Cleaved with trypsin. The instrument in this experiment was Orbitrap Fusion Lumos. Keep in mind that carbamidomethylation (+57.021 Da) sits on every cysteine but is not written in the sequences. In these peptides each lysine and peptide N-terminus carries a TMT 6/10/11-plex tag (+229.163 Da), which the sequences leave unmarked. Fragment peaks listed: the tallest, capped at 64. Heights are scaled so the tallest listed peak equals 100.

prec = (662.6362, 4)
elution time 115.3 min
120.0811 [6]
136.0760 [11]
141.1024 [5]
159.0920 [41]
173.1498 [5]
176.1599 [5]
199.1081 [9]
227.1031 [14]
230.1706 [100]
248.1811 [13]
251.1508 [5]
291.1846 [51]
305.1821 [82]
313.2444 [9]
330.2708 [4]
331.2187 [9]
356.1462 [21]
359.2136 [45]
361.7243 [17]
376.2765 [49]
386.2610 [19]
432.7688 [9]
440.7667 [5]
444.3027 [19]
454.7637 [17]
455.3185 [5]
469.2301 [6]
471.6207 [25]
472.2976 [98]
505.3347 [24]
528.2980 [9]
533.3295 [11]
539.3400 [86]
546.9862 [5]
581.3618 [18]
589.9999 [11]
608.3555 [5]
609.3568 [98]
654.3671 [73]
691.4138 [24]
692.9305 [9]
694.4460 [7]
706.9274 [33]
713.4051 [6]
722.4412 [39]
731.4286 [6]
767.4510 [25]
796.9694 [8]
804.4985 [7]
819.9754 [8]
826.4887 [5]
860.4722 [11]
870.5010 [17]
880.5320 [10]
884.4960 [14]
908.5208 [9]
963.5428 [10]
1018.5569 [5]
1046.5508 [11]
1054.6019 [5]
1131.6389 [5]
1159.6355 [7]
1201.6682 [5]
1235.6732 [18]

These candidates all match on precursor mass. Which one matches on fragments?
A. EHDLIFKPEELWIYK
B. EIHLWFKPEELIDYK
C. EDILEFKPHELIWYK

B; EIHLWFKPEELIDYK. Looking at matched b and y ions, we get 3 for A, 25 for B and 4 for C.

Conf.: 0.99
Assignments: imm F = 120.08; imm Y = 136.08; imm W = 159.09; int. PE-CO = 199.11; int. PE = 227.10; intact tag = 230.17; int. IH = 251.15; b3^2 = 305.18; a1 = 331.22; int. PEE = 356.15; b1 = 359.21; b4^2 = 361.72; y1 = 376.28; y5^2 = 440.77; a2 = 444.30; b5^2 = 454.76; int. KP = 455.32; int. PEEL = 469.23; b7^3 = 471.62; b2 = 472.30; int. FK = 505.33; b6^2 = 528.30; y2 = 539.34; b9^3 = 546.99; a3 = 581.36; b10^3 = 590.00; b3 = 609.36; y3 = 654.37; int. WFK = 691.41; a4 = 694.45; b7^2 = 706.93; int. KPEE = 713.41; b4 = 722.44; int. FKPE = 731.43; y4 = 767.45; y9^2 = 796.97; int. LWFK = 804.50; b9^2 = 819.98; y10^2 = 870.50; y5 = 880.53; b10^2 = 884.50; b5 = 908.52; y11^2 = 963.54; y8 = 1235.67